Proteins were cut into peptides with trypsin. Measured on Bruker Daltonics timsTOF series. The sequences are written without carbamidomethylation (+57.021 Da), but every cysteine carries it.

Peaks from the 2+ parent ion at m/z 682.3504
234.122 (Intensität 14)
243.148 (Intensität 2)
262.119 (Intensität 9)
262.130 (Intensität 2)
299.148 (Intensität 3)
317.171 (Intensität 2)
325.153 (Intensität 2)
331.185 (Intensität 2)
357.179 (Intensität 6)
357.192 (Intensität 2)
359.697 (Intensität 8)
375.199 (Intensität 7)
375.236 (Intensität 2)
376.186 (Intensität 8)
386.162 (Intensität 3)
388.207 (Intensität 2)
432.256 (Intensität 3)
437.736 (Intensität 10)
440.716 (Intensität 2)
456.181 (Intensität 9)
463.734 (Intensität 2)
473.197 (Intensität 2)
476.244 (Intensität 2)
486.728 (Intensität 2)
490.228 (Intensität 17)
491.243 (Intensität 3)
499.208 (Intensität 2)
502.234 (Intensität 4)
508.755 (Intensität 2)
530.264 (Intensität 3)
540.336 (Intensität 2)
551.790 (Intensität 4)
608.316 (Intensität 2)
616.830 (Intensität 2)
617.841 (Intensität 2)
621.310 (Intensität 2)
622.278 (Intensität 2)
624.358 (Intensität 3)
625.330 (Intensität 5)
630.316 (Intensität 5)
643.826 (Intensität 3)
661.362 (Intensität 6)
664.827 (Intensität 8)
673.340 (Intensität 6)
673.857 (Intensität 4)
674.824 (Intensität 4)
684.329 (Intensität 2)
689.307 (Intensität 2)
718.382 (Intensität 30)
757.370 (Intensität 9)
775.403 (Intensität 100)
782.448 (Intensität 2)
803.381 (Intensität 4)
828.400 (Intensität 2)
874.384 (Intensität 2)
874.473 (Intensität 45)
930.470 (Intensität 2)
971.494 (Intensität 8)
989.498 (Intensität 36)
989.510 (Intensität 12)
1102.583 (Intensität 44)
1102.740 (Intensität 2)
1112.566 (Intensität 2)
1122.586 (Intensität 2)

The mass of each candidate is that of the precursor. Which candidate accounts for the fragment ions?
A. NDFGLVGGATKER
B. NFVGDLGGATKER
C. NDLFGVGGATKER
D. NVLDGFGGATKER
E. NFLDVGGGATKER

NFLDVGGGATKER, choice E. The b and y ions that match come to 6 for A, 9 for B, 9 for C, 6 for D and 16 for E.

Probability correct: 99%
Peaks accounted for: 234.12 [a2], 262.12 [b2], 331.19 [y6²⁺], 357.19 [b3-H2O], 359.70 [y7²⁺], 375.20 [b3], 376.19 [int. FLD], 388.21 [y8²⁺], 432.26 [y3], 437.74 [y9²⁺], 473.20 [b4-NH3], 490.23 [b4], 551.79 [y11²⁺], 625.33 [y12²⁺], 661.36 [y6], 673.34 [parent-H2O²⁺], 718.38 [y7], 775.40 [y8], 874.47 [y9], 971.49 [y10-H2O], 989.50 [y10], 1102.58 [y11]